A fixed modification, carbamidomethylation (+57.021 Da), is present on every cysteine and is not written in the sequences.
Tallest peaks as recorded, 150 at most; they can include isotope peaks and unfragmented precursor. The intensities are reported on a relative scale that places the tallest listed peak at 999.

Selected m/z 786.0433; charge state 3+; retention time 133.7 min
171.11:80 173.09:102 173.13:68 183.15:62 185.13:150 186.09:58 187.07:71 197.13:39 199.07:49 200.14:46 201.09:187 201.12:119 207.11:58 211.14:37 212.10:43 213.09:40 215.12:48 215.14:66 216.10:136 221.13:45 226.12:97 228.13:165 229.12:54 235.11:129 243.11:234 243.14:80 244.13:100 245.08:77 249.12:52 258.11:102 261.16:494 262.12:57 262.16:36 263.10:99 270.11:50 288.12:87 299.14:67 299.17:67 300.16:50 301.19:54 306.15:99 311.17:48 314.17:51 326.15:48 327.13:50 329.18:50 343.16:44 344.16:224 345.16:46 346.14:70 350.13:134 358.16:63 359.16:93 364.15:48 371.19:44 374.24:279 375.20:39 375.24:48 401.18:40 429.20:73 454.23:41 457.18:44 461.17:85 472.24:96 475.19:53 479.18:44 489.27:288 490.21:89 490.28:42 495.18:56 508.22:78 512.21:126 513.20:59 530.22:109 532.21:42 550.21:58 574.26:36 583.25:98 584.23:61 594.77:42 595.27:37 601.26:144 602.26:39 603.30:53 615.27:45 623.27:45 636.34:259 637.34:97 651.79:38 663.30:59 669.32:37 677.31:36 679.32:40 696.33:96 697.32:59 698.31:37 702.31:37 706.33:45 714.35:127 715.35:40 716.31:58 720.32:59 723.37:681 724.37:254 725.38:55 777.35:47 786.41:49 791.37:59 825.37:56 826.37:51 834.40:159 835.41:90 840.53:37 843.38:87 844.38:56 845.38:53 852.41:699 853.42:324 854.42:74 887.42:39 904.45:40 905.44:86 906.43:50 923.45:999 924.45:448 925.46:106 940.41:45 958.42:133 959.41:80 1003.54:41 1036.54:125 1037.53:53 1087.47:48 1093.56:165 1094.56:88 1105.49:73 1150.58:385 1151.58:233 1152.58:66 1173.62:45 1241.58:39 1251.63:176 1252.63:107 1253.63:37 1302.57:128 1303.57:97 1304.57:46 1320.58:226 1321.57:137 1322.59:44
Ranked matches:
  GGQTGEALEDFTGGLAESFDLNK [99%]
PTMs: none
Chemical formula: C101H154N26O39
Error: +9.1 ppm
Backbone bonds with an ion: 19 of 22
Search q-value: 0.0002
Taxon: Nematostella vectensis
Measured neutral mass: 2355.108 Da
Matched peaks: 171.11 [int GL] | 173.09 [int EA-CO] | 185.13 [int AL] | 186.09 [int GQ] | 187.07 [int GE] | 200.14 [int LN-CO] | 201.09 [int EA] | 201.12 [int DL-CO] | 207.11 [int SF-CO] | 215.12 [a3] | 215.14 [int LE-CO] | 216.10 [int TGG] | 221.13 [int FT-CO] | 228.13 [int LN] | 229.12 [int DL] | 235.11 [int SF] | 243.11 [b3] | 243.14 [int LE] | 244.13 [y2-NH3] | 245.08 [int ED] | 249.12 [int FT] | 258.11 [int GEA] | 261.16 [y2] | 262.16 [y2 isotope] | 263.10 [int DF] | 299.17 [int GGLA] | 306.15 [int FTG] | 314.17 [int EAL] | 326.15 [b4-H2O] | 327.13 [b4-NH3] | 329.18 [int TGGL] | 343.16 [int DLN] | 344.16 [b4] | 345.16 [b4 isotope] | 346.14 [int DFT-H2O] | 350.13 [int SFD] | 358.16 [int LED] | 359.16 [int TGEA] | 364.15 [int DFT] | 371.19 [int GEAL] | 374.24 [y3] | 375.24 [y3 isotope] | 401.18 [b5] | 429.20 [int ALED] | 472.24 [y4-NH3] | 479.18 [int ESFD] | 489.27 [y4] | 490.28 [y4 isotope] | 512.21 [b6-H2O] | 513.20 [b6-NH3] | 530.22 [b6] | 583.25 [b7-H2O] | 584.23 [b7-NH3] | 601.26 [b7] | 602.26 [b7 isotope] | 636.34 [y5] | 637.34 [y5 isotope] | 696.33 [b8-H2O] | 697.32 [b8-NH3] | 714.35 [b8] | 715.35 [b8 isotope] | 723.37 [y6] | 724.37 [y6 isotope] | 725.38 [y6 2nd isotope] | 834.40 [y7-H2O] | 835.41 [y7-H2O isotope] | 843.38 [b9] | 844.38 [b9 isotope] | 852.41 [y7] | 853.42 [y7 isotope] | 854.42 [y7 2nd isotope] | 905.44 [y8-H2O] | 906.43 [y8-H2O isotope] | 923.45 [y8] | 924.45 [y8 isotope] | 925.46 [y8 2nd isotope] | 940.41 [b10-H2O] | 958.42 [b10] | 959.41 [b10 isotope] | 1036.54 [y9] | 1087.47 [b11-H2O] | 1093.56 [y10] | 1094.56 [y10 isotope] | 1105.49 [b11] | 1150.58 [y11] | 1151.58 [y11 isotope] | 1152.58 [y11 2nd isotope] | 1251.63 [y12] | 1252.63 [y12 isotope] | 1253.63 [y12 2nd isotope] | 1302.57 [b14-H2O] | 1303.57 [b14-H2O isotope] | 1304.57 [b14-H2O 2nd isotope] | 1320.58 [b14] | 1321.57 [b14 isotope] | 1322.59 [b14 2nd isotope]

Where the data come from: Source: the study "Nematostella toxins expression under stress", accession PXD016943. Organism(s): Nematostella vectensis. The study asks how abiotic stress affects venom (toxin) production in the sea anemone Nematostella vectensis from populations along a latitudinal cline. For proteomics, female polyps from a Massachusetts and a North Carolina population were exposed to a combined stress (heat, salinity, UV) or kept at control conditions, and their proteomes were compared by label-free quantification, with control and stress samples run in pairs and technical triplicates. Conditions of this sample: material: whole polyps (3 females pooled); strain: North Carolina population; treatment: control (20 °C, normal conditions). The digest was prepared with trypsin. Acquired on Q Exactive with HCD.